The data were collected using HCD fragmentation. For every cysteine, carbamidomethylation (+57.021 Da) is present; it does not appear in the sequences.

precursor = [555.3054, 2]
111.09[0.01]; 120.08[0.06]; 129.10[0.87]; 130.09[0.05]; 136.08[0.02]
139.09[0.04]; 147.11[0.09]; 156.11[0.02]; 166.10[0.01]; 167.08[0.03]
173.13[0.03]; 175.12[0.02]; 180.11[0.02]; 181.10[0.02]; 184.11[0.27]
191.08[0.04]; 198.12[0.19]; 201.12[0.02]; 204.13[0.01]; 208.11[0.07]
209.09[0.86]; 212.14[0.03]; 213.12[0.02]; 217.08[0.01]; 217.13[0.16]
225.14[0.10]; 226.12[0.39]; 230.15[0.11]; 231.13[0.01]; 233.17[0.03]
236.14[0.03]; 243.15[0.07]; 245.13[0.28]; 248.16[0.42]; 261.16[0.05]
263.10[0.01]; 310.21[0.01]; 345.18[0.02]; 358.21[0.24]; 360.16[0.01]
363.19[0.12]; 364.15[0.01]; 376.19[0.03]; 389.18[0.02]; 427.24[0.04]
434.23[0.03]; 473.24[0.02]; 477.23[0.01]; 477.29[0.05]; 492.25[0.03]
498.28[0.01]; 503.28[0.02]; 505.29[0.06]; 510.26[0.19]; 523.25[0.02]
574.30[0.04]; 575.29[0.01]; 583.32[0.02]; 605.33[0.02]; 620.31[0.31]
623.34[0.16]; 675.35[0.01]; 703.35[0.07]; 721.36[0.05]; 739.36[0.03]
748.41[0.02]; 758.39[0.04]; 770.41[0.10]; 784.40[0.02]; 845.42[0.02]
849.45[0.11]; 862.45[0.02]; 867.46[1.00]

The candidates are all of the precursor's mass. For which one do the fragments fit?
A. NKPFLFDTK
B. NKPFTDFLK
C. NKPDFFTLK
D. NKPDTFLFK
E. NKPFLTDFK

The peptide is NKPFLFDTK (A). Matched b and y ions stand at 11 for A, 8 for B, 6 for C, 7 for D and 8 for E.

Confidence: very high, 99%
Fragment annotation: [(120.08, "immonium F"), (129.10, "y1-H2O"), (130.09, "y1-NH3"), (147.11, "y1"), (217.08, "internal DT"), (217.13, "internal PF-CO"), (225.14, "b2-H2O"), (226.12, "b2-NH3"), (230.15, "y2-H2O"), (231.13, "y2-NH3"), (233.17, "internal FL-CO"), (243.15, "b2"), (245.13, "internal PF"), (248.16, "y2"), (261.16, "internal FL"), (263.10, "internal FD"), (345.18, "y3-H2O"), (358.21, "internal PFL"), (363.19, "y3"), (364.15, "internal FDT"), (376.19, "internal LFD"), (434.23, "y7++"), (477.23, "internal LFDT"), (492.25, "y4-H2O"), (498.28, "y8++"), (505.29, "internal PFLF"), (510.26, "y4"), (583.32, "b5-NH3"), (605.33, "y5-H2O"), (620.31, "internal PFLFD"), (623.34, "y5"), (721.36, "internal PFLFDT"), (770.41, "y6"), (845.42, "b7-NH3"), (849.45, "y7-H2O"), (862.45, "b7"), (867.46, "y7")]